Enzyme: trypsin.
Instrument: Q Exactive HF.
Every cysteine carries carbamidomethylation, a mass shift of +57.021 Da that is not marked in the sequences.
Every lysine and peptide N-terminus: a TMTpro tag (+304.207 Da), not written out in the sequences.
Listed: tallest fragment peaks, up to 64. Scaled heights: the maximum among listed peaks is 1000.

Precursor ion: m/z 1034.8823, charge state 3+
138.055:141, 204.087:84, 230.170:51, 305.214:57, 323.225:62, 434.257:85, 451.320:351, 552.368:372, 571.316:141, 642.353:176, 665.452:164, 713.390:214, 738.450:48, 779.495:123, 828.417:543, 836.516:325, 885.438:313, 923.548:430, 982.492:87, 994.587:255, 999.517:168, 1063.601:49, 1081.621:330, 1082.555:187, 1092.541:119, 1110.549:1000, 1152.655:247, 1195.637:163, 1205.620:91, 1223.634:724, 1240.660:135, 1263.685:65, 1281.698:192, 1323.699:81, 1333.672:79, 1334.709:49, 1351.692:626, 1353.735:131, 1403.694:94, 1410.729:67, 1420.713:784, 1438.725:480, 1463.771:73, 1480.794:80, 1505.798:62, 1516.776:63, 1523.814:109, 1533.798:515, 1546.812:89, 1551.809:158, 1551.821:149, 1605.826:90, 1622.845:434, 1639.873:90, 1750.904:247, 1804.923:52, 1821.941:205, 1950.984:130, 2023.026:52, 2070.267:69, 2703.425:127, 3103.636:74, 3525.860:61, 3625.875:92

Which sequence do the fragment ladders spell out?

The precursor at m/z 1034.8823, charge 3+, has a neutral mass of 3101.625 Da.

The y ions, taken from the C-terminus, build up from water plus a proton (19.018):
y1 451.320: +432.302 = K(+304.21)
y2 552.368: +101.048 = T
y3 665.452: +113.084 = L/I
y4 779.495: +114.043 = N
y5 836.516: +57.021 = G
y6 923.548: +87.032 = S
y7 994.587: +71.039 = A
y8 1081.621: +87.034 = S
y9 1152.655: +71.034 = A
y10 1281.698: +129.043 = E
y12 1480.794: +199.096 = a gap that fits A + Q (order open)
y13 1551.821: +71.027 = A
From the last y ion to the intact peptide (MH+): 1550.81 = an unassigned stretch

The b-ion series, read from the N-terminus, with a start of 1.007 (one proton):
b1 434.257: +433.250 = E with the terminal +304.21
b2 571.316: +137.059 = H
b3 642.353: +71.037 = A
b4 713.390: +71.037 = A
b5 828.417: +115.027 = D
b6 885.438: +57.021 = G
b7 982.492: +97.054 = P
b8 1110.549: +128.057 = Q
b9 1223.634: +113.085 = L/I
b10 1351.692: +128.058 = Q
b11 1438.725: +87.033 = S
b12 1551.809: +113.084 = L/I
b13 1622.845: +71.036 = A
b14 1750.904: +128.059 = Q
b15 1821.941: +71.037 = A
b16 1950.984: +129.043 = E

The peptide matched here is EHAADGPQLQSLAQAEASASGNLTK; its mass is calculated as 3101.624 Da. Caveat: nothing in these steps tells L from I.

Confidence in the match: almost certain, 99%
Peak identities: intact tag = 305.214; b1 = 434.257; y1 = 451.320; y2 = 552.368; b2 = 571.316; b3 = 642.353; y3 = 665.452; b4 = 713.390; y4 = 779.495; b5 = 828.417; y5 = 836.516; b6 = 885.438; y6 = 923.548; b7 = 982.492; y7 = 994.587; y8-H2O = 1063.601; y8 = 1081.621; a8 = 1082.555; b8-H2O = 1092.541; b8 = 1110.549; y9 = 1152.655; y21++ = 1195.637; b9-H2O = 1205.620; b9 = 1223.634; y10-H2O = 1263.685; y10 = 1281.698; a10 = 1323.699; b10-H2O = 1333.672; b10 = 1351.692; a11 = 1410.729; b11-H2O = 1420.713; b11 = 1438.725; y12-NH3 = 1463.771; y12 = 1480.794; a12 = 1523.814; b12-H2O = 1533.798; b12 = 1551.809; y13 = 1551.821; b13-NH3 = 1605.826; b13 = 1622.845; b14 = 1750.904; b15-NH3 = 1804.923; b15 = 1821.941; b16 = 1950.984